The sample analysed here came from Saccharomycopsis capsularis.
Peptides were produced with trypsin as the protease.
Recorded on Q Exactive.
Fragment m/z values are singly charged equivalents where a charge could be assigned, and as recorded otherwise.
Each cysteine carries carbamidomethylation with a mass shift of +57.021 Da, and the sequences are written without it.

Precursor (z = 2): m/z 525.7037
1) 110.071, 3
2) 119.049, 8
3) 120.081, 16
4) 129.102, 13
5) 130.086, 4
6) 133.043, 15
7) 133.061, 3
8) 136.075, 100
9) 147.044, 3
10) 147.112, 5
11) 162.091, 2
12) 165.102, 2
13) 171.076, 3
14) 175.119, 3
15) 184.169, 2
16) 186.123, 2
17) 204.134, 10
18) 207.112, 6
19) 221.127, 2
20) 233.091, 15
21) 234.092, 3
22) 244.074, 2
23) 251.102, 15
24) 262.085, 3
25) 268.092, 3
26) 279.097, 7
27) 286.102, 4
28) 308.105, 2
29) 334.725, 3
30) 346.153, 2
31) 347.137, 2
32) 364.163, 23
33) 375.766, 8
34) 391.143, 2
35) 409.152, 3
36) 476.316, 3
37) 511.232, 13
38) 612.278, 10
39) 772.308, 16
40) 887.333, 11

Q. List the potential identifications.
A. YDCTFCGK
Reliability: near certain, 99%

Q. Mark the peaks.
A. 136.08 = Y immonium; 364.16 = y3; 772.31 = y6; 120.08 = F immonium; 251.10 = a2; 133.04 = C(cam) immonium; 511.23 = y4; 129.10 = y1-H2O; 887.33 = y7; 204.13 = y2; 612.28 = y5; 279.10 = b2; 147.11 = y1; 130.09 = y1-NH3; 409.15 = int CTF; 234.09 = int CT-CO; 262.09 = int CT; 186.12 = y2-H2O; 391.14 = int CTF-H2O; 244.07 = int CT-H2O; 308.11 = int FC; 346.15 = y3-H2O; 347.14 = y3-NH3

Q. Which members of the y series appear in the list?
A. y1, y2, y3, y4, y5, y6 and y7.